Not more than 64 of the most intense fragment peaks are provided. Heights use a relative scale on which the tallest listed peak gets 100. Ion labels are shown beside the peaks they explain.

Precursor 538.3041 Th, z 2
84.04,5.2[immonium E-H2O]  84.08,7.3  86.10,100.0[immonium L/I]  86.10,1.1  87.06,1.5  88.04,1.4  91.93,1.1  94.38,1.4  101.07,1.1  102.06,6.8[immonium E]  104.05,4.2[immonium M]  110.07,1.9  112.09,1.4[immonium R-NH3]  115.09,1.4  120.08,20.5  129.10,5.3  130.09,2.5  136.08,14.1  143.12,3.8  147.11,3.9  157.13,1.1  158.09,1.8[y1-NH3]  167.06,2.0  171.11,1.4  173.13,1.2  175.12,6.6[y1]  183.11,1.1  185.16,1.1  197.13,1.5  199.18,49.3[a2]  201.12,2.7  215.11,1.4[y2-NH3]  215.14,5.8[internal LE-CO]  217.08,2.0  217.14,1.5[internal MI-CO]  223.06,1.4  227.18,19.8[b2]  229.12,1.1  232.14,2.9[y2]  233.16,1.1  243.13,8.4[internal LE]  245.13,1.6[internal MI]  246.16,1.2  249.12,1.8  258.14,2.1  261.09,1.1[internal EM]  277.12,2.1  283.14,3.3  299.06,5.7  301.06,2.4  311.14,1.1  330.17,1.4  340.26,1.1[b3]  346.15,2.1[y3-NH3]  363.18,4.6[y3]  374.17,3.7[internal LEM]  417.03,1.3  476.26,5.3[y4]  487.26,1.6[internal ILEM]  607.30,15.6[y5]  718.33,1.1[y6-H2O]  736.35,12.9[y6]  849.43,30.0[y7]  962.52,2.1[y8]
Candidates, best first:
- LILEMIMGR, probability 0.99
Modified residues: none
Mass error: +0.6 ppm
Explained intensity: 73%
Protein: Peptidase M16 domain protein (Cthe_0985, A3DE38)
Residues: 284-292
Precursor neutral mass: 1074.594 Da
Residues whose order the peaks leave open: none

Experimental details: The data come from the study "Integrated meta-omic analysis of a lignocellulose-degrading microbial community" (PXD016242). The sample: organism: SEM1b microbial consortium (Ruminiclostridium thermocellum, Coprothermobacter proteolyticus, Methanothermobacter thermautotrophicus and others); material: cells from culture; medium: spruce cellulose medium; time: 18 h. Peptides were generated by digestion with trypsin. How were the spectra acquired? On Q Exactive, using HCD.